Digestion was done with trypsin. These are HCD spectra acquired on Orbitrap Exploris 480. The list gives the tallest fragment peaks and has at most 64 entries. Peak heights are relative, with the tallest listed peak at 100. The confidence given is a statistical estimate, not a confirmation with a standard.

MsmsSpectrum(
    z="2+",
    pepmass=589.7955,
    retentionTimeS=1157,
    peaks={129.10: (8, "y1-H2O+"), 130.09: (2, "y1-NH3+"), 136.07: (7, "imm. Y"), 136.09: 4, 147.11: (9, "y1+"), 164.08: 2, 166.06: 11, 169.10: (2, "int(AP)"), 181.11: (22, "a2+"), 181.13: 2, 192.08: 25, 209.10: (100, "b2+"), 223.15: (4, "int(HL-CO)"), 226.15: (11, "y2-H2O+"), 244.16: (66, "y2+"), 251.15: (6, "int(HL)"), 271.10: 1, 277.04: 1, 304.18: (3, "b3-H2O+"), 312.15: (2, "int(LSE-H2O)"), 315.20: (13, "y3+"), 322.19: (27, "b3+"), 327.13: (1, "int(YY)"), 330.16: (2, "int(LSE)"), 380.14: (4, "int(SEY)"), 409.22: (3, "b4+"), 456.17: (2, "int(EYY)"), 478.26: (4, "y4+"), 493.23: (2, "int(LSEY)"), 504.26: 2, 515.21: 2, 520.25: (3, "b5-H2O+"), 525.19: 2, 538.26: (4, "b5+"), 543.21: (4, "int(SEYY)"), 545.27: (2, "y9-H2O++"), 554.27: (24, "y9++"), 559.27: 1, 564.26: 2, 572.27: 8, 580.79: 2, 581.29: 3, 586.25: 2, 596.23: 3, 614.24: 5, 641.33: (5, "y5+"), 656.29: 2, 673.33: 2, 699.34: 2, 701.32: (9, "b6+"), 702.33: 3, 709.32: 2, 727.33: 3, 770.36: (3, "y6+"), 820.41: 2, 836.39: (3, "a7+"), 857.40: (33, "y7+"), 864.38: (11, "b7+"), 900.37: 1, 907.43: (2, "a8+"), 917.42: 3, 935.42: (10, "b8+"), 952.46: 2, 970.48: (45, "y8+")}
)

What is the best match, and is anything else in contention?
AHLSEYYAPK (near certain, 99%)